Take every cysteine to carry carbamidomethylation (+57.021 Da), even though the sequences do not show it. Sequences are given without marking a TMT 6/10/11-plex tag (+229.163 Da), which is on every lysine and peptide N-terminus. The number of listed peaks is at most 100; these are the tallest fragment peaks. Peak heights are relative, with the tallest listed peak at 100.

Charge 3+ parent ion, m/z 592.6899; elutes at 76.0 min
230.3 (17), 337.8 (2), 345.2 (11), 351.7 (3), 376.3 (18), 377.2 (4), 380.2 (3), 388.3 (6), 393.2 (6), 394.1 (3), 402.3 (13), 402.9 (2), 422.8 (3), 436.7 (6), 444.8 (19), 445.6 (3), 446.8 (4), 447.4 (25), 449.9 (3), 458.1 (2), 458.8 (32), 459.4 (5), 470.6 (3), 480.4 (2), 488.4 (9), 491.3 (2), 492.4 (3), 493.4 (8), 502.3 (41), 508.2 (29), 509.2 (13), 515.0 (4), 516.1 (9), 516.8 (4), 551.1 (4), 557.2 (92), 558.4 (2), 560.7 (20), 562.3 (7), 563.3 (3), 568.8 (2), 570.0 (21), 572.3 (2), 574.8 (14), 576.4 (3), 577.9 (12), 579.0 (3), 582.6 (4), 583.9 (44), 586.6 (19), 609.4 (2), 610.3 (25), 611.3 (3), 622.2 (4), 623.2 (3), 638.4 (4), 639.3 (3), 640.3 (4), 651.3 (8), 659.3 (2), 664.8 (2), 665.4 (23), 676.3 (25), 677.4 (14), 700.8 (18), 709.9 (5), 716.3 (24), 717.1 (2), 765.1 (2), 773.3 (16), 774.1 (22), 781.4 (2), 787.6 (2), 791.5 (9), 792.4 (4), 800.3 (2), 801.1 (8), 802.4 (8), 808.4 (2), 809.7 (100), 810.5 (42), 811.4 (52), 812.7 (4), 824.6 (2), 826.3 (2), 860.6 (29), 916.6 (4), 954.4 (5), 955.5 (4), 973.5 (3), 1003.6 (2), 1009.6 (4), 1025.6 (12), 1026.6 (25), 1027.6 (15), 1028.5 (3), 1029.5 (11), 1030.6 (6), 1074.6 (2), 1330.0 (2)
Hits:
1. DKTLSYYAK (very strong, 99%)
Modified residues: only the fixed ones | Molecular formula: C74[13C]12H137N14[15N]3O22 | Intensity explained: 31% | Bond coverage: 8 of 8 | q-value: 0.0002 | Protein match: Dual adapter for phosphotyrosine and 3-phosphotyrosine and 3-phosphoinositide (PAPYR_9244, A0ABQ8UCJ1) | Protein positions: 245-253 | Protein's organism: Paratrimastix pyriformis | Order not fixed by the main ion series: none
Peak labels:
b6 2+	583.9
b5 2+	502.3
b4 2+	458.8
y5	860.6
y3	610.3
y2	447.4
y8 2+	716.3
b7 2+	665.4
y1	376.3
b8 2+	700.8
y4	773.3
b6-H2O 2+	574.8
b3 2+	402.3
b1	345.2
b4	916.6
y1 isotope	377.2
y6	973.5
y3 isotope	611.3
b5	1003.6
y7	1074.6

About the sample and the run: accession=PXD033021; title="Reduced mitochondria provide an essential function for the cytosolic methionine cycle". Sample origin: Paratrimastix pyriformis. The sample: material: cells; tmt channels: differential centrifugation subcellular fractions (LOPIT). Digest: trypsin. Instrument = Orbitrap Fusion; fragmentation = CID. Fragment masses are of low resolution, good to about 0.5 m/z.